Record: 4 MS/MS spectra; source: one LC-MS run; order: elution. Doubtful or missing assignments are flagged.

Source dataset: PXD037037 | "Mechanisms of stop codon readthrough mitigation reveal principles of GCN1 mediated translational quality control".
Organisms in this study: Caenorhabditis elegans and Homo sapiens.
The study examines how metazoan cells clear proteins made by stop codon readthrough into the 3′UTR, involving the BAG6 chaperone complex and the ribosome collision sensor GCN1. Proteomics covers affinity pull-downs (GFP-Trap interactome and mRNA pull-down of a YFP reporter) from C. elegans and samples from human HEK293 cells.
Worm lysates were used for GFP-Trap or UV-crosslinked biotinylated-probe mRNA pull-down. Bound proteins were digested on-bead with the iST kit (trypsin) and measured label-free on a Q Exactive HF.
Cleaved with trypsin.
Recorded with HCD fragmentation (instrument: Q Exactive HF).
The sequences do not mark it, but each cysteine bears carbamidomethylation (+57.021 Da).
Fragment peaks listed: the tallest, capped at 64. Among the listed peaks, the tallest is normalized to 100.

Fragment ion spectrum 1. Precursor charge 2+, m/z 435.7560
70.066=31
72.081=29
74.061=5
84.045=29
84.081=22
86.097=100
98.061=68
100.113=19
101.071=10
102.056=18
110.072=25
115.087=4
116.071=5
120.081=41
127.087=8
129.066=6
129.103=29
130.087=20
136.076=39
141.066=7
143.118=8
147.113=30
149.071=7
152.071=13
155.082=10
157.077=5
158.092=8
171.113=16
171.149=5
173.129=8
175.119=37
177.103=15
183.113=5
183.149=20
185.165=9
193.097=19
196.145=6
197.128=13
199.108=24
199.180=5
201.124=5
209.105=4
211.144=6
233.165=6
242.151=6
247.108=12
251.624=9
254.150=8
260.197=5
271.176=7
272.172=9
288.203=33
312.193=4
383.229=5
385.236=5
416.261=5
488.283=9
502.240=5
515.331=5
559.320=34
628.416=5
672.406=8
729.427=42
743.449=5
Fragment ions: nothing assigned
Likeliest peptide: unknown

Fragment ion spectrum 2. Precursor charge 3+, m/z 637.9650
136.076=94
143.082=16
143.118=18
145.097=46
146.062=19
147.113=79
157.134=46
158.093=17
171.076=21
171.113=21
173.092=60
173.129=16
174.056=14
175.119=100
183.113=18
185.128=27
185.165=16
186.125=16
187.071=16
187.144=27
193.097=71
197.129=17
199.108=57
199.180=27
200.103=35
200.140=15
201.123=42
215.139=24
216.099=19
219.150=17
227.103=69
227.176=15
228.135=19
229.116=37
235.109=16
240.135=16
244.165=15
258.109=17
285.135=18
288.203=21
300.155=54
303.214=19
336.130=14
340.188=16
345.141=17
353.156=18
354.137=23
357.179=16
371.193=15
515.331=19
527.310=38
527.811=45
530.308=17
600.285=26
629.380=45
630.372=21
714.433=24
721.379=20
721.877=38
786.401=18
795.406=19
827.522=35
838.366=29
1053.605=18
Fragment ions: nothing assigned
Likeliest peptide: no confident match

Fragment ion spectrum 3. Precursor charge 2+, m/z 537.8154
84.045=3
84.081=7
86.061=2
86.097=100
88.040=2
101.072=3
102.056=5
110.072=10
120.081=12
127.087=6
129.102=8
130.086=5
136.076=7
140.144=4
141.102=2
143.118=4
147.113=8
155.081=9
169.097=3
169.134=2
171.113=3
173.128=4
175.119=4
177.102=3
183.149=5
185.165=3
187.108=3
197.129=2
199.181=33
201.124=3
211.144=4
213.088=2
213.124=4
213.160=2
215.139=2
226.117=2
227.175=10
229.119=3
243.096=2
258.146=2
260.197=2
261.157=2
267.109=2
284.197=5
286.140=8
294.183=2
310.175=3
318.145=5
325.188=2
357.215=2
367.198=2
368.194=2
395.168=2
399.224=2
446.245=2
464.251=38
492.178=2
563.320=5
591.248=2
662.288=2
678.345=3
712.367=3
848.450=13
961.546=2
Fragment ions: {"Imm-E-H2O": 84.045, "Imm-K-NH3": 84.081, "Imm-L/I": 86.097, "Imm-E": 102.056, "y1-H2O": 129.102, "y1-NH3": 130.086, "int. LG-CO": 143.118, "y1": 147.113, "int. LG": 171.113, "a2": 199.181, "b2": 227.175, "y2": 260.197, "b3": 284.197, "y6": 678.345, "y8": 848.450, "y9": 961.546}
Likeliest peptide: LLGLAAM[Oxidation]ELK [likely]

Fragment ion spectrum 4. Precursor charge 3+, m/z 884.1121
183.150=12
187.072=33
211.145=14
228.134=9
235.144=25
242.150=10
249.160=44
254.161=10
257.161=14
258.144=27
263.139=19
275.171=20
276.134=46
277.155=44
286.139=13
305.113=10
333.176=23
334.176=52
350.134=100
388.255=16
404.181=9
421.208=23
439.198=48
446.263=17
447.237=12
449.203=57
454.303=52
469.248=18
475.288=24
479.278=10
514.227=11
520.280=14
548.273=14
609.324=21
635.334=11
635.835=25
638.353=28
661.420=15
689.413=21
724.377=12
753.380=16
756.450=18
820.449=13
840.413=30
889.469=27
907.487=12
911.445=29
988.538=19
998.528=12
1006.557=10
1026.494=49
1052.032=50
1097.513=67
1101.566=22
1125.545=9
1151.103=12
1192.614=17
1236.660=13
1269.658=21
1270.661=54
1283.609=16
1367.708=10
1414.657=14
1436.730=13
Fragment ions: {"y4": 454.303, "b6": 724.377, "y9-H2O": 907.487, "b9": 1125.545}
Likeliest peptide: NRNEPICIQVDSLDAGVEADPPIK [possible]